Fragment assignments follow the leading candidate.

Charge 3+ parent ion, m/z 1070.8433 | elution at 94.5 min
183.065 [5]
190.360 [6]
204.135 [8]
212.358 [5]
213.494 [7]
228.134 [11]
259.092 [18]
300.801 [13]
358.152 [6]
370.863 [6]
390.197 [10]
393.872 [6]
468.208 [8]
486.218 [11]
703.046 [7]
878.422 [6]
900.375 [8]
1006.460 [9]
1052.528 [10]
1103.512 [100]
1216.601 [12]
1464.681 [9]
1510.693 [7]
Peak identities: y11+ at 1103.51, b2+ at 259.09, y12+ at 1216.60, VQ internal at 228.13, b4+ at 486.22, y4+ at 390.20, y10+ at 1006.46, y2+ at 204.14, b4-H2O+ at 468.21
Proposed peptide: EEVQITQVHSHEGSGQFTLPGASC(cam)LQGEGK
Confidence: 0.60
Neutral mass: 3209.508 Da

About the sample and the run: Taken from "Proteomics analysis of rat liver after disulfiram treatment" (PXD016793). The sample was prepared from Rattus norvegicus. Conditions of this sample: strain: Sprague-Dawley; material: liver; treatment: disulfiram; dose: 100 mg/kg body weight; medium: standard diet; time: 12 weeks. Digestion of the proteins employed trypsin. Instrument = Q Exactive; fragmentation = HCD.